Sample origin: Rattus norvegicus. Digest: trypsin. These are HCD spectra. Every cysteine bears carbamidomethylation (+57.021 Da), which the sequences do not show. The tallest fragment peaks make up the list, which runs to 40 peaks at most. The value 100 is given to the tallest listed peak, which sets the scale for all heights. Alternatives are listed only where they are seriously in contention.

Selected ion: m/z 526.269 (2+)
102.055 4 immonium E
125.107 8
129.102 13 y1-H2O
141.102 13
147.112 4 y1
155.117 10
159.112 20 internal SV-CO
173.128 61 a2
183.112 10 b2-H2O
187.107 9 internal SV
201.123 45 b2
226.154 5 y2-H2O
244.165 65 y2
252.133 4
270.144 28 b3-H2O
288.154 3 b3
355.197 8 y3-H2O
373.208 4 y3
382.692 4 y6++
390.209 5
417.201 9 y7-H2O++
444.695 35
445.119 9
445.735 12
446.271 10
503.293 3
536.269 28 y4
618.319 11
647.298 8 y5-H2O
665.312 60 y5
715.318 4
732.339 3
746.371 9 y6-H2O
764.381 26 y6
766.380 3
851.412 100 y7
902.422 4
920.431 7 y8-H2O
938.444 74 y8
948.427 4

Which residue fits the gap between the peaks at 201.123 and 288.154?
The gap equals 87.031 and corresponds to serine (S), which has a residue mass of 87.032.

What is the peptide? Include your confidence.
LSSVEYEPK
P(correct): 0.99
Could also be: none

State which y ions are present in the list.
y1, y2, y3, y4, y5, y6, y7 and y8.

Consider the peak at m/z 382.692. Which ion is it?
The ion y6++ accounts for m/z 382.692: the last 6 residues (VEYEPK), charge 2+.

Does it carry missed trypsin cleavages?
None.

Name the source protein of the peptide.
Propionyl-CoA carboxylase alpha chain, mitochondrial (Pcca, P14882), residues 60 to 68; the same sequence is also encoded elsewhere (other genes: 1).